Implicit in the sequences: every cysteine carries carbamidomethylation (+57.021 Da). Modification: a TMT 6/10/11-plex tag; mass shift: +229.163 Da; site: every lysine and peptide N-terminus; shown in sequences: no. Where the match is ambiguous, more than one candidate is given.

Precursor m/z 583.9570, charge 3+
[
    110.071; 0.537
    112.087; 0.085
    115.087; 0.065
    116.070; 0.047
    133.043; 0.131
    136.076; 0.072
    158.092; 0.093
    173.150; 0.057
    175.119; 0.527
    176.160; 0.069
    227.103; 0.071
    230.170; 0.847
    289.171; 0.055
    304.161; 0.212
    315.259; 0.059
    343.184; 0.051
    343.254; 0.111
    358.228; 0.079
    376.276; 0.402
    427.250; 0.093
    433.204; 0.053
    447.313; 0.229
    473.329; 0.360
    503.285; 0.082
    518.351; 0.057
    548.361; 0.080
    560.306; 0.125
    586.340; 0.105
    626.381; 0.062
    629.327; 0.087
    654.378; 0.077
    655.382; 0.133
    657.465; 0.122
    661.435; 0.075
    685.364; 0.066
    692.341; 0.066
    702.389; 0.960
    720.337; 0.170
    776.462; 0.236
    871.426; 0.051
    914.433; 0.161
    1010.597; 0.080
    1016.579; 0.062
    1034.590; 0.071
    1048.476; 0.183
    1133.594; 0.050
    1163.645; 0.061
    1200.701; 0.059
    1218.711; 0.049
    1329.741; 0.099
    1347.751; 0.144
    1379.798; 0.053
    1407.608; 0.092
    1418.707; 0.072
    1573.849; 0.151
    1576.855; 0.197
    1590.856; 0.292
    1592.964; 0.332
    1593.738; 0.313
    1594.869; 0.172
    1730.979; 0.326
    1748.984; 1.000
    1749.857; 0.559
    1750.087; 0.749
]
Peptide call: LCGCVGGDLREER
Posterior probability: 99%
Close rivals: n/a
Mods: only the fixed ones
Molecular formula: C67[13C]4H121N22[15N]O24S2
Calculated monoisotopic mass: 1748.8501 Da
Explained intensity: 38%
Backbone bonds with an ion: 8 of 12
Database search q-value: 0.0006
Protein match: Malonate--CoA ligase ACSF3, mitochondrial (ACSF3, Q4G176)
Residues: 85-97
Precursor neutral mass: 1748.849 Da
Stretches of unproven order: V5-D8, L9-R10
Peak annotations:
ion	m/z
immonium R-NH3	112.087
immonium C(cam)	133.043
y1-NH3	158.092
y1	175.119
whole tag	230.170
y2	304.161
a1	315.259
y5-NH3 2+	343.184
b1	343.254
y3	433.204
b2	503.285
b3	560.306
y5-NH3	685.364
a4	692.341
y5	702.389
b4	720.337
y8-NH3	914.433
b8	1048.476
y12	1407.608
parent	1749.857

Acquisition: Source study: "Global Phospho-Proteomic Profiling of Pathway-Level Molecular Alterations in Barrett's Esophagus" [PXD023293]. The sample derives from Homo sapiens. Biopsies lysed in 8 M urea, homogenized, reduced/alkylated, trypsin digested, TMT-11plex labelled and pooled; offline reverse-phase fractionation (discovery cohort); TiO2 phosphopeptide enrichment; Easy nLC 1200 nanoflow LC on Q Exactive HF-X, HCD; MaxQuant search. Conditions of this sample: material: esophageal biopsy; multiplexed: Barrett's esophagus, paired adjacent normal and non-Barrett's control biopsies. Digestion: trypsin. Instrument used: Q Exactive HF-X. Charge deconvolution was applied to those fragments whose charge was readable.